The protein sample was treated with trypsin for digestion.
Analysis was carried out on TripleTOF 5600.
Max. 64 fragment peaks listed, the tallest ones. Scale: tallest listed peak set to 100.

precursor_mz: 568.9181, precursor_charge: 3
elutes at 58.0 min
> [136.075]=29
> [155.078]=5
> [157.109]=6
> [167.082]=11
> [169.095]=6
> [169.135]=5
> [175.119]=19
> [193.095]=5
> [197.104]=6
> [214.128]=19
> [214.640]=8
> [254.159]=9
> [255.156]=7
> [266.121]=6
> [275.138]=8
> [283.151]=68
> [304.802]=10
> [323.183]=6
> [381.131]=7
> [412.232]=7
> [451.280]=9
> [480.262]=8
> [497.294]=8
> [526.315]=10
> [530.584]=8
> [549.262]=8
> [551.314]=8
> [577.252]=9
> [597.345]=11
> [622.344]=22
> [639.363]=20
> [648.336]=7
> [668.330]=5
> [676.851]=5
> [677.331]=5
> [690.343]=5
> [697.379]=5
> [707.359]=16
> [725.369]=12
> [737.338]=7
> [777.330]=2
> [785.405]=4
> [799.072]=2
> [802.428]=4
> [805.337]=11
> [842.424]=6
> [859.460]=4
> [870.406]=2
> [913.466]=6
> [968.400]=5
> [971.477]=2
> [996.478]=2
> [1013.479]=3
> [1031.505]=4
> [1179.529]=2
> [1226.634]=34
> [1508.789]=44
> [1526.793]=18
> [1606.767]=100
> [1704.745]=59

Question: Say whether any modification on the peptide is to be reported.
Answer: Yes: phosphorylation on S3 and phosphorylation on S12.

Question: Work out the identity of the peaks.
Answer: 175.119 y(1) +R | 214.640 y(3)²⁺ +PR | 737.338 y(6) +AAS[Phospho] | 214.128 b(2) +RG | 381.131 b(3) +S[Phospho] | 577.252 b(5) +PV | 805.337 b(8) +GNG | 968.400 b(9) +Y | 157.109 y(1)-H2O | 497.294 y(4)-H3PO4 | 639.363 y(6)-H3PO4 | 802.428 y(7)-H3PO4 | 859.460 y(8)-H3PO4 | 1226.634 y(12)-H3PO4 | 197.104 b(2)-NH3 | 283.151 b(3)-H3PO4 | 707.359 b(8)-H3PO4 | 870.406 b(9)-H3PO4 | 1704.745 precursor | 136.075 imm(Y)

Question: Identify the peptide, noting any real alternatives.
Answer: RGS[Phospho]PVGNGYAAS[Phospho]PRR (confidence 0.99)